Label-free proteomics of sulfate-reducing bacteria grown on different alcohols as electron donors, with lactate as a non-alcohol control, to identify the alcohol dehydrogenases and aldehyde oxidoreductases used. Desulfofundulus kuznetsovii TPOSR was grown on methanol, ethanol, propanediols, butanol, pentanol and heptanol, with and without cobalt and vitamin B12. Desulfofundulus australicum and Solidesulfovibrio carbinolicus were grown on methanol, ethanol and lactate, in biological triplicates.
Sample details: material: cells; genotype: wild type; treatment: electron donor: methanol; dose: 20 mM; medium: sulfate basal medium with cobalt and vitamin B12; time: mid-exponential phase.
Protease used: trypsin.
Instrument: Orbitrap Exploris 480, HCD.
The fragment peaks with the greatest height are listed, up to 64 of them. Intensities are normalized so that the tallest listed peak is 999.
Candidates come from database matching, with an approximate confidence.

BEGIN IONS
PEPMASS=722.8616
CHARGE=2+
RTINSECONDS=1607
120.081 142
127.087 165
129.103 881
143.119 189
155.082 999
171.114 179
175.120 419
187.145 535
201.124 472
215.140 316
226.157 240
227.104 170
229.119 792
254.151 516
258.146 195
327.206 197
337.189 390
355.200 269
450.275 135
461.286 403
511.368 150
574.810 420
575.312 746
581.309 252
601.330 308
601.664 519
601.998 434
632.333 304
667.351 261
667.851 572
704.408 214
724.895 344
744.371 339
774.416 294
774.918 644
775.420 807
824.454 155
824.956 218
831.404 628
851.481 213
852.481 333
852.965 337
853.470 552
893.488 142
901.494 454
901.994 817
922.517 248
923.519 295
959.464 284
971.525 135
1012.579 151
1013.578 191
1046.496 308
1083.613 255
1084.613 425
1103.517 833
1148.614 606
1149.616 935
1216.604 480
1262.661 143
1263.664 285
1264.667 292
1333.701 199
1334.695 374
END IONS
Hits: {"VELGSQSYSAFTR": 0.99}
Error: +6.4 ppm
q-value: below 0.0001
From protein: Hydrophobe/amphiphile efflux-1 family RND transporter (C3Y92_18235, A0A4P6I4X7)
Precursor neutral mass: 1443.709 Da
Residues the ladder does not order: V1-E2, S9-T12
Assignments: imm(F) (120.081), y1 (175.120), a2 (201.124), b2 (229.119), internal-LGS (258.146), y5 (581.309), y6 (744.371), y7 (831.404), y8 (959.464), y9 (1046.496), y10 (1103.517), y11 (1216.604)